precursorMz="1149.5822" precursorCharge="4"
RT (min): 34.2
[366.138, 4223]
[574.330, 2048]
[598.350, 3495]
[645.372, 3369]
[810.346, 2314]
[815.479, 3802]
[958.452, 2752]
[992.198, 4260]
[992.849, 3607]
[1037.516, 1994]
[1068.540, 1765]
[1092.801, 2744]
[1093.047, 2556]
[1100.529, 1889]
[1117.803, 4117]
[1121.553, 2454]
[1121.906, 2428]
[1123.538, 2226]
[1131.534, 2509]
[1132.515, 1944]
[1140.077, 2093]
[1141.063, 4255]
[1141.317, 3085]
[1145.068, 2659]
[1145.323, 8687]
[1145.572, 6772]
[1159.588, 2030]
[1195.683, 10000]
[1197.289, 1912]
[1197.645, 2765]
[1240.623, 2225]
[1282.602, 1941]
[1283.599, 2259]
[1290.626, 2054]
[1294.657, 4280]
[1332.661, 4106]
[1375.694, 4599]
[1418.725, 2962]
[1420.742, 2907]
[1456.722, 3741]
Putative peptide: NLNEKDYELLC[Carbamidomethyl]LDGTRKPVEEYANC[Carbamidomethyl]HLARAPNHAVVTRK with an M+1 precursor
Estimated confidence: 0.50
Could also be: none close
Peak labels: [(992.198, "y(26)^3"), (1121.553, "y(29)^3"), (1145.068, "precursor-NH3^4"), (1145.323, "precursor-NH3^4 13C"), (1145.572, "precursor-NH3^4 13C2"), (1159.588, "y(20)-H2O^2"), (1332.661, "y(34)^3")]

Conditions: Sample origin: Homo sapiens. Experimental condition: strain: primary adipose-derived stem cells; medium: StemPro E8 serum- and albumin-free medium; time: 24 h preconditioning; method: nanoUPLC C18 reversed phase, Q Exactive Plus, positive mode, label-free. The digesting enzyme was trypsin. Note that fragmentation was by HCD.